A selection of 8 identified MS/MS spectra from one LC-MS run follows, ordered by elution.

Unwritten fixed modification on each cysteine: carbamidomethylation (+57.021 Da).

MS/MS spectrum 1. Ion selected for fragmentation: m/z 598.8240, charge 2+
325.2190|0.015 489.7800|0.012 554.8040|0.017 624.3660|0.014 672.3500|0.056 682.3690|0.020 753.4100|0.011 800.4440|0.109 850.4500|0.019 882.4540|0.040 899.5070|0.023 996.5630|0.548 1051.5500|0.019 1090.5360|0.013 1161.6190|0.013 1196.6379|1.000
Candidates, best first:
1. AEPVKVEEPAK [99%]
PTMs: none | Elemental formula: C53H89N13O18 | Intensity explained: 96% | Bond coverage: 7 of 10 | Species: Periconia digitata | Neutral mass: 1195.633 Da
Marked peaks: 672.3500: y6; 800.4440: y7; 899.5070: y8; 996.5630: y9; 624.3660: b6; 753.4100: b7; 882.4540: b8; 489.7800: y9-H2O++; 1196.6379: parent; 325.2190: PVK internal; 682.3690: PVKVEE internal

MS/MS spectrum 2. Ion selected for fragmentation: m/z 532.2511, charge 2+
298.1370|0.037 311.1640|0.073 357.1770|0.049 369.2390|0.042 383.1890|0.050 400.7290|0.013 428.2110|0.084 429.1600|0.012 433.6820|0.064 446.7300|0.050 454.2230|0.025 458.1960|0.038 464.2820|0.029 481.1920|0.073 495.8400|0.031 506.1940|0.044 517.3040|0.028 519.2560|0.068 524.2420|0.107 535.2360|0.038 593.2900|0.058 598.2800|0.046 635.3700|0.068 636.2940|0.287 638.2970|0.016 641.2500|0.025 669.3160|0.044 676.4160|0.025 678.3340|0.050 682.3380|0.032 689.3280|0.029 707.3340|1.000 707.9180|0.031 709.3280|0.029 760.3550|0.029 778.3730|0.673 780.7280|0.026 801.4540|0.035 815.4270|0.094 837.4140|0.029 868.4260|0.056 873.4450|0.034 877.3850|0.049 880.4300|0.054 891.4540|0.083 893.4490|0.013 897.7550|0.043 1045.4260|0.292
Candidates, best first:
1. GDLAAICESK [90%]
PTMs: only the fixed ones | Elemental formula: C43H74N12O17S | Intensity explained: 55% | Bond coverage: 4 of 9 | Species: Periconia digitata | Neutral mass: 1062.488 Da
Marked peaks: 636.2940: y5; 707.3340: y6; 778.3730: y7; 891.4540: y8; 357.1770: b4; 428.2110: b5; 506.1940: y4-NH3; 689.3280: y6-H2O; 760.3550: y7-H2O; 873.4450: y8-H2O

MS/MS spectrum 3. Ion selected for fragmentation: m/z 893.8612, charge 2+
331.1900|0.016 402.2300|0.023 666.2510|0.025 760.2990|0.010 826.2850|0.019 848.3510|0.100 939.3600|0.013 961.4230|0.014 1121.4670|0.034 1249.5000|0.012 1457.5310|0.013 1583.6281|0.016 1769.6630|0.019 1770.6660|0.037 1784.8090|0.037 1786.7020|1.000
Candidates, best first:
1. YQDMQCIGNCDAPSK [90%]
PTMs: only the fixed ones | Elemental formula: C71H111N21O27S3 | Intensity explained: 91% | Bond coverage: 6 of 14 | Species: Periconia digitata | Neutral mass: 1785.708 Da
Marked peaks: 331.1900: y3; 402.2300: y4; 848.3510: y8; 961.4230: y9; 1121.4670: y10; 1249.5000: y11; 666.2510: b5; 826.2850: b6; 939.3600: b7; 1786.7020: parent

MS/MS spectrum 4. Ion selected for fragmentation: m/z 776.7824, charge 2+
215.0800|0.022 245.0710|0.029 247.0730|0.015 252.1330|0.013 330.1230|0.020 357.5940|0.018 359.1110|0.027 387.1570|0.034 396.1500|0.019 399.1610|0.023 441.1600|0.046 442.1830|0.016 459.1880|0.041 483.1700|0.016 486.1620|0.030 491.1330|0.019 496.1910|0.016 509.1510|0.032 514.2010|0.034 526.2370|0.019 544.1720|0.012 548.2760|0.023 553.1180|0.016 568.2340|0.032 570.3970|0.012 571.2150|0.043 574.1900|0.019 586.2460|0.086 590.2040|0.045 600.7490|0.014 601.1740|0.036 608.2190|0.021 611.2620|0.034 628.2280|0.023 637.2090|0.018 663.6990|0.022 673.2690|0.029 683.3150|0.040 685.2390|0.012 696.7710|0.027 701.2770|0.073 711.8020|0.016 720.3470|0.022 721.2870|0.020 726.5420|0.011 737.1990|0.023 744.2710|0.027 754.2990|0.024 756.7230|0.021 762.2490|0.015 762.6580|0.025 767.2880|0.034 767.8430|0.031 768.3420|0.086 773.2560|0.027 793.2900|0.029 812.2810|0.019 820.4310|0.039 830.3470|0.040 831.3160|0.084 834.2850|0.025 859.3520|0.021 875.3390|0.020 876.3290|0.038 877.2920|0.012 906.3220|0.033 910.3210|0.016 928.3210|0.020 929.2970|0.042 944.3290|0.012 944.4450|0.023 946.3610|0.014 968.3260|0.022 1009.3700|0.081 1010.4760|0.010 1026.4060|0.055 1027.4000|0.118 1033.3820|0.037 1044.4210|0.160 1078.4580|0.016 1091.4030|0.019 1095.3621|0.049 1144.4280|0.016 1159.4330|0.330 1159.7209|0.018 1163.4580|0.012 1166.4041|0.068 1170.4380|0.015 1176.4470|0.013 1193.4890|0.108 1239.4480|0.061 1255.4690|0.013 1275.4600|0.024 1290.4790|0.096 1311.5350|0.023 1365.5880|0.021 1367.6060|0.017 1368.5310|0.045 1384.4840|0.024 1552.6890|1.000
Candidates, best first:
1. SNGQAGADEDVDMED [99%]
PTMs: none | Elemental formula: C58H89N17O31S | Intensity explained: 30% | Bond coverage: 8 of 14 | Species: Periconia digitata | Neutral mass: 1551.550 Da
Marked peaks: 509.1510: y4; 608.2190: y5; 1095.3621: y10; 1166.4041: y11; 387.1570: b4; 586.2460: b7; 701.2770: b8; 1044.4210: b11; 1159.4330: b12; 1290.4790: b13; 245.0710: y2-H2O; 491.1330: y4-H2O; 590.2040: y5-H2O; 834.2850: y7-H2O; 441.1600: b5-NH3; 568.2340: b7-H2O; 928.3210: b10-NH3; 1026.4060: b11-H2O; 1027.4000: b11-NH3

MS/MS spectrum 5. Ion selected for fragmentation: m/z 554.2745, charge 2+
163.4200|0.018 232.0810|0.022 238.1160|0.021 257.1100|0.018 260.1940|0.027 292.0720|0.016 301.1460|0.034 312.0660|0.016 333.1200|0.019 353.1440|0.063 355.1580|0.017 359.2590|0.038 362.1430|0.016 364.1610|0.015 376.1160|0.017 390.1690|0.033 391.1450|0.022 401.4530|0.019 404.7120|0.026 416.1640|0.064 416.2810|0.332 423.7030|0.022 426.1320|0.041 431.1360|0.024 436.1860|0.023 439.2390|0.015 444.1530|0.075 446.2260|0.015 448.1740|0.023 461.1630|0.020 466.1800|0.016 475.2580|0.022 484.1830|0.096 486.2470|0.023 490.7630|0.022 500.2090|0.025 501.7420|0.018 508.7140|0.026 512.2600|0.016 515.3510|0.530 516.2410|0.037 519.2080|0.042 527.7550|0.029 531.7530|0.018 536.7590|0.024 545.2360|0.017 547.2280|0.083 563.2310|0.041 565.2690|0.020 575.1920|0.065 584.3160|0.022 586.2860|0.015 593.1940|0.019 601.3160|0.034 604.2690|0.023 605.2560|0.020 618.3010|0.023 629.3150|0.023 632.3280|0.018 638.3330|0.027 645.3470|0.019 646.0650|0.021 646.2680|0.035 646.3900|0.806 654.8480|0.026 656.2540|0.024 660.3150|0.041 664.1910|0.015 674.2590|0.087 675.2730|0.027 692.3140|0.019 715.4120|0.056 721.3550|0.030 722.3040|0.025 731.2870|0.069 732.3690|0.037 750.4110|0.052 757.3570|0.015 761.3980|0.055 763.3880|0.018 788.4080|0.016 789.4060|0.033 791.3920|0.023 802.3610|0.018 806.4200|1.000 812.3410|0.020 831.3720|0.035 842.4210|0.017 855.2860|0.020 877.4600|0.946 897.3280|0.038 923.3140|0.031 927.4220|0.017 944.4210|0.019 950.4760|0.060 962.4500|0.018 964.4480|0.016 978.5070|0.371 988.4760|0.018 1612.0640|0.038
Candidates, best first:
1. ETACMVGVLK [99%]
PTMs: only the fixed ones | Elemental formula: C46H82N12O15S2 | Intensity explained: 66% | Bond coverage: 8 of 9 | Species: Periconia digitata | Neutral mass: 1106.534 Da
Marked peaks: 260.1940: y2; 359.2590: y3; 416.2810: y4; 515.3510: y5; 646.3900: y6; 806.4200: y7; 877.4600: y8; 439.2390: y8++; 978.5070: y9; 593.1940: b5; 789.4060: y7-NH3; 444.1530: b4-H2O; 575.1920: b5-H2O; 674.2590: b6-H2O; 731.2870: b7-H2O; 333.1200: TAC internal; 391.1450: CMV internal

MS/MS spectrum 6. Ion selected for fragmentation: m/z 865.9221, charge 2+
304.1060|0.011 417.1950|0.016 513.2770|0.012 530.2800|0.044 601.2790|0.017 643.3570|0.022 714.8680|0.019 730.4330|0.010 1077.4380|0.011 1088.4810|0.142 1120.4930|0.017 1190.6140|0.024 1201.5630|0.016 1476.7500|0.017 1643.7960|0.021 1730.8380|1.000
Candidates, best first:
1. SSELLLPDDDKLDDR [90%]
PTMs: none | Elemental formula: C72H119N19O30 | Intensity explained: 92% | Bond coverage: 5 of 14 | Species: Periconia digitata | Neutral mass: 1729.830 Da
Marked peaks: 1088.4810: y9; 1201.5630: y10; 601.2790: y10++; 1643.7960: y14; 304.1060: b3; 417.1950: b4; 530.2800: b5; 643.3570: b6; 1730.8380: parent

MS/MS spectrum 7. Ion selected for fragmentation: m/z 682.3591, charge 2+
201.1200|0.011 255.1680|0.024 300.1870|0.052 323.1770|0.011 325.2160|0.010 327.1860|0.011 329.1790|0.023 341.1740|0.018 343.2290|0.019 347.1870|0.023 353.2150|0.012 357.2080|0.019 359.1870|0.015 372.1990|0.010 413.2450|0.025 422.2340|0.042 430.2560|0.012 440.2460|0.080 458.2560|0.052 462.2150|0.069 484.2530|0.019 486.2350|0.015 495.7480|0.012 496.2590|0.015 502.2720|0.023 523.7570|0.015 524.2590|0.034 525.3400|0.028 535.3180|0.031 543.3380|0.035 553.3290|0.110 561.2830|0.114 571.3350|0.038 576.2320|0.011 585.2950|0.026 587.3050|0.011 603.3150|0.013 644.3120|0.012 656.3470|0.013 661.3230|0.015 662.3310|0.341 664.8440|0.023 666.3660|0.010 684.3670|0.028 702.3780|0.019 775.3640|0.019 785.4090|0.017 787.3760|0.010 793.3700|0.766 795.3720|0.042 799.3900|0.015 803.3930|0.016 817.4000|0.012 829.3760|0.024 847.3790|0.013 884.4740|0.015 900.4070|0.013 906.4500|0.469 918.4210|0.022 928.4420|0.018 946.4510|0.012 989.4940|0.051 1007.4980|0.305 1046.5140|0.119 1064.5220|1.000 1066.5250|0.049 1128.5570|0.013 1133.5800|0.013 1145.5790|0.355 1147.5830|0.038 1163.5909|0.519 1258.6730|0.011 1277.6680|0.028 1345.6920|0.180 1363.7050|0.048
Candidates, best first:
1. SLVGTIMTVDEAK [99%]
PTMs: none | Elemental formula: C58H102N14O21S | Intensity explained: 83% | Bond coverage: 9 of 12 | Species: Periconia digitata | Neutral mass: 1362.704 Da
Marked peaks: 347.1870: y3; 462.2150: y4; 561.2830: y5; 662.3310: y6; 793.3700: y7; 906.4500: y8; 1007.4980: y9; 1064.5220: y10; 1163.5909: y11; 201.1200: b2; 300.1870: b3; 357.2080: b4; 458.2560: b5; 571.3350: b6; 702.3780: b7; 329.1790: y3-H2O; 644.3120: y6-H2O; 775.3640: y7-H2O; 989.4940: y9-H2O; 495.7480: y9-NH3++; 1046.5140: y10-H2O; 523.7570: y10-H2O++; 524.2590: y10-NH3++; 1145.5790: y11-H2O; 1258.6730: y12-H2O; 440.2460: b5-H2O; 553.3290: b6-H2O; 684.3670: b7-H2O; 785.4090: b8-H2O; 884.4740: b9-H2O; 1128.5570: b11-H2O; 1363.7050: parent

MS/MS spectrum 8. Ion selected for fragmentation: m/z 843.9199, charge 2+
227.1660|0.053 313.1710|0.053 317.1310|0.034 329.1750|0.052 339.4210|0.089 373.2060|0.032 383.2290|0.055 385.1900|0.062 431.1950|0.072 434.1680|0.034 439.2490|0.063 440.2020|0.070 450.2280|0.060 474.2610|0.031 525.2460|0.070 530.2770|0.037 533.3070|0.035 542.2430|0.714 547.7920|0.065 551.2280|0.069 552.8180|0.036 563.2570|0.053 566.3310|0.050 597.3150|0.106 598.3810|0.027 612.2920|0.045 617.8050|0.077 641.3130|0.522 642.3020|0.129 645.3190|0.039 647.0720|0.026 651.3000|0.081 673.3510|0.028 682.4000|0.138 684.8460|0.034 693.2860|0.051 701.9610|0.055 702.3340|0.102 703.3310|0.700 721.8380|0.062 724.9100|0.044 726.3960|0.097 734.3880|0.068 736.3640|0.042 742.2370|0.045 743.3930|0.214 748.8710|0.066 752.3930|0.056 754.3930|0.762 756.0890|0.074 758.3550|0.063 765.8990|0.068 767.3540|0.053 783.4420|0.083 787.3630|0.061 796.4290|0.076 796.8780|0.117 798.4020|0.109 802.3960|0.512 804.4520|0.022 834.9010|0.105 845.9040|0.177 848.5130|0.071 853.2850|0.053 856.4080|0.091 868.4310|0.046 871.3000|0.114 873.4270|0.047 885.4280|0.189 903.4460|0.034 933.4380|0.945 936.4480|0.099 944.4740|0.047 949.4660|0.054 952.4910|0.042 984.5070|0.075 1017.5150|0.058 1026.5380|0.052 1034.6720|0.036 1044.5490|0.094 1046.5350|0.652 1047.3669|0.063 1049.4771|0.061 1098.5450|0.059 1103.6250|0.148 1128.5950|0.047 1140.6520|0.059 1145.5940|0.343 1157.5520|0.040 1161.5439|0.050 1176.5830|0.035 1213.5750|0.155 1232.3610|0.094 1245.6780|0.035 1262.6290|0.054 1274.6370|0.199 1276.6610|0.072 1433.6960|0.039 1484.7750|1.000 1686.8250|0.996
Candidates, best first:
1. SDPLEVIMVNDEVAR [99%]
PTMs: none | Elemental formula: C71H119N19O26S | Intensity explained: 61% | Bond coverage: 9 of 14 | Species: Periconia digitata | Neutral mass: 1685.825 Da
Marked peaks: 474.2610: y4; 703.3310: y6; 802.3960: y7; 933.4380: y8; 1046.5350: y9; 1145.5940: y10; 1274.6370: y11; 1484.7750: y13; 542.2430: b5; 641.3130: b6; 754.3930: b7; 885.4280: b8; 984.5070: b9; 1098.5450: b10; 1213.5750: b11; 734.3880: y13-NH3++; 726.3960: a7; 834.9010: parent-H2O++; 1686.8250: parent

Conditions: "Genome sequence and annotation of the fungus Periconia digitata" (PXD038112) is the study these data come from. Organism of origin: Periconia digitata. Sample details: strain: Y3 (CNCM I-4278); material: mycelium. Protein cleavage by trypsin. The instrument was timsTOF Pro.